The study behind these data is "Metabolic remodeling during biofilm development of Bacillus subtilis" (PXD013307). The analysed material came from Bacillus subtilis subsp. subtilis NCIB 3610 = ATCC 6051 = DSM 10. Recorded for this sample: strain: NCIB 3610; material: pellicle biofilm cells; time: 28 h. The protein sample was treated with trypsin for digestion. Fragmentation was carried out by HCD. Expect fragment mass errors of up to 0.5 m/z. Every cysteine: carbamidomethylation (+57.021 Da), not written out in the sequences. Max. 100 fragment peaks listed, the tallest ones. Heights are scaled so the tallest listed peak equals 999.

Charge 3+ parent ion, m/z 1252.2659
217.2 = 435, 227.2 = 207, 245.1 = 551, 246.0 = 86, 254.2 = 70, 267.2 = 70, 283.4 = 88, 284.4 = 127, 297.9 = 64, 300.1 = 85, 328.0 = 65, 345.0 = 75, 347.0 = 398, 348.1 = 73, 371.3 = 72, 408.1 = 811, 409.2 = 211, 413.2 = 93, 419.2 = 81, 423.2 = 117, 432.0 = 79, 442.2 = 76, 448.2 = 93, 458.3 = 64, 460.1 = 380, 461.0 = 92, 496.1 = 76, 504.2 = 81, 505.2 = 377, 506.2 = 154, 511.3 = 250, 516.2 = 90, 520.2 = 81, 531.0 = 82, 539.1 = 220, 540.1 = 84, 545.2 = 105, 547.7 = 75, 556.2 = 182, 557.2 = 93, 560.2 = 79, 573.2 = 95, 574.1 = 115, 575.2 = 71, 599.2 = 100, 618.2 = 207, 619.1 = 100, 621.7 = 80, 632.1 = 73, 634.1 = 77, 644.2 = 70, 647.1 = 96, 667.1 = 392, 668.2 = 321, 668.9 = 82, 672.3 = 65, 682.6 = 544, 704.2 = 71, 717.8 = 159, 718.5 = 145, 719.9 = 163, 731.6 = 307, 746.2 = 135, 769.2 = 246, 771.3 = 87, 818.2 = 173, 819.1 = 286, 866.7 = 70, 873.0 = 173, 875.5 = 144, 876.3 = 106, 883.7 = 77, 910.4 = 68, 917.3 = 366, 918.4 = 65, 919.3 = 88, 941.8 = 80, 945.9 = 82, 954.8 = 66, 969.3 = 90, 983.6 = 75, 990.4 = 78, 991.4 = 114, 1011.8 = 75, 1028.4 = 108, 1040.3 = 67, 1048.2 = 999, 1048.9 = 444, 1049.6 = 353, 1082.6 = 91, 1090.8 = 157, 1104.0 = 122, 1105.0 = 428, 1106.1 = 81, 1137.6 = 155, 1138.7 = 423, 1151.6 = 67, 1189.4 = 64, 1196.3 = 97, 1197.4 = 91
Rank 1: PFYMQPASDREDVVLCADLIAPEGYGEIIGGSER
Est. probability: 0.99
Not ruled out: n/a
Error: +2.8 ppm | Intensity explained: 34% | Bond coverage: 13 of 33 | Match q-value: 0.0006 | Protein match: Asparagine--tRNA ligase (asnS, P39772) | Protein positions: 327-360 | Neutral mass: 3753.776 Da | Residues whose order the peaks leave open: P1-F2, P6-C16, A21-E23, G24-Y25, G26-I28, G31-R34
Matched peaks: 217.2 -> a2, 245.1 -> b2, 408.1 -> b3, 409.2 -> b3 M+1, 448.2 -> y4, 505.2 -> y5, 506.2 -> y5 M+1, 539.1 -> b4, 540.1 -> b4 M+1, 618.2 -> y6, 619.1 -> y6 M+1, 667.1 -> b5, 717.8 -> y14^2+, 746.2 -> b6-H2O, 917.3 -> y9, 918.4 -> y9 M+1, 954.8 -> b16^2+, 990.4 -> b17^2+, 1048.2 -> b18^2+, 1137.6 -> y11